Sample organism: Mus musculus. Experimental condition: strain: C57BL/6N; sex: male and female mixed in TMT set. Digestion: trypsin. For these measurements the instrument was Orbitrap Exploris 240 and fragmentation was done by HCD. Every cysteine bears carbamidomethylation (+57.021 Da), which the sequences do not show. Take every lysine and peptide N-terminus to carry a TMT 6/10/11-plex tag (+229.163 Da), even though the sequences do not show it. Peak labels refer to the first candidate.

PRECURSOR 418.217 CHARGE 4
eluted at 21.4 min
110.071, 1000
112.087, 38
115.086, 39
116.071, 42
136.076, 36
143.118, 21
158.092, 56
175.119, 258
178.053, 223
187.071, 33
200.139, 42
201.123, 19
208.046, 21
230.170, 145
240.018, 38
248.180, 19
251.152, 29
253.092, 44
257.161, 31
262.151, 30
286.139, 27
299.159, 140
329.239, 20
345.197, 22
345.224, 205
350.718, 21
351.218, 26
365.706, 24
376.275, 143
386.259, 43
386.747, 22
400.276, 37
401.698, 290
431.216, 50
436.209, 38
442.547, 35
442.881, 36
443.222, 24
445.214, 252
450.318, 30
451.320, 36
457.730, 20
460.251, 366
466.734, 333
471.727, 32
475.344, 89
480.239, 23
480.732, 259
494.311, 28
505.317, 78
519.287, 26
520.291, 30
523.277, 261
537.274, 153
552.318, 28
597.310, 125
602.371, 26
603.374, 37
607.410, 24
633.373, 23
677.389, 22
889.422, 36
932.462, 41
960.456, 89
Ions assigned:
y1	175.12
y3	345.22
y4	460.25
y5	597.31
y5++	299.16
b1	345.20
b2++	251.15
b5++	401.70
b6	889.42
b6++	445.21
b7	960.46
b7++	480.73
b8++	537.27
b10+++	442.55
y1-NH3	158.09
y2-NH3	257.16
y4-NH3	443.22
b6-H2O++	436.21
b7-H2O++	471.73
a7	932.46
internal-EG	187.07
internal-HD	253.09
internal-DAV	286.14
immonium H	110.07
immonium R-NH3	112.09
tag ion	230.17
b10+++ iso1	442.88
Best match: DREGDSALHDAVR (confident, 99%)
Molecular formula: C65[13C]4H113N22[15N]O25
Share of listed intensity explained: 65%
Bonds covered: 9 of 12
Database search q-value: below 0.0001
Protein match: Ankyrin repeat domain-containing protein 2 (Ankrd2, Q9WV06)
Position in protein: 246-258
Order not shown by the fragments: E3-D5, A11-V12